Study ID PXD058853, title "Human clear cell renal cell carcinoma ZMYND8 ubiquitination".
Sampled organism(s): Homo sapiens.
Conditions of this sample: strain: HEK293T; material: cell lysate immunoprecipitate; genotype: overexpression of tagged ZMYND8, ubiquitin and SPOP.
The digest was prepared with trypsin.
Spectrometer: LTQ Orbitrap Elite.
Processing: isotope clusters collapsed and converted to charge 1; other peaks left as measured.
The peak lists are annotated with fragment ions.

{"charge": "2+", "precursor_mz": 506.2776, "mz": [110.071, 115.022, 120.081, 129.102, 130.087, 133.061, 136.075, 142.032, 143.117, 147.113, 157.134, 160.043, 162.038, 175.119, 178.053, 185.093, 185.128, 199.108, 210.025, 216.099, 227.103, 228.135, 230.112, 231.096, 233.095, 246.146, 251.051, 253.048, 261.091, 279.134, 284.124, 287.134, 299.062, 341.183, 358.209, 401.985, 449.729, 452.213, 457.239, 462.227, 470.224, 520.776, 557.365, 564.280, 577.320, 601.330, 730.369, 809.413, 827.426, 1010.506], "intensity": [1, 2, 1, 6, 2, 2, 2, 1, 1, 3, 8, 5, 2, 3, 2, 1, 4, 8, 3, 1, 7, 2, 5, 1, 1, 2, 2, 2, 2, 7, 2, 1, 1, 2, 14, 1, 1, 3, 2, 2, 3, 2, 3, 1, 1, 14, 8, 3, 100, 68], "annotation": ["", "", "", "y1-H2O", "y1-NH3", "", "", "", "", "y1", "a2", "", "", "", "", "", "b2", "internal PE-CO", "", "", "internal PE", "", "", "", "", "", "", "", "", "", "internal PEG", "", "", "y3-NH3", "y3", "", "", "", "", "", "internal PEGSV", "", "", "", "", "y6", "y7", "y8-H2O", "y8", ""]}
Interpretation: LAPEGSVPNK, probability 0.99
Mods: none | Bonds covered: 5 of 9 | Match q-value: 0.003 | Source protein: Ras GTPase-activating protein-binding protein 2 (G3BP2, Q9UN86) | Residues: 114-123 | Termini: one end was not made by the enzyme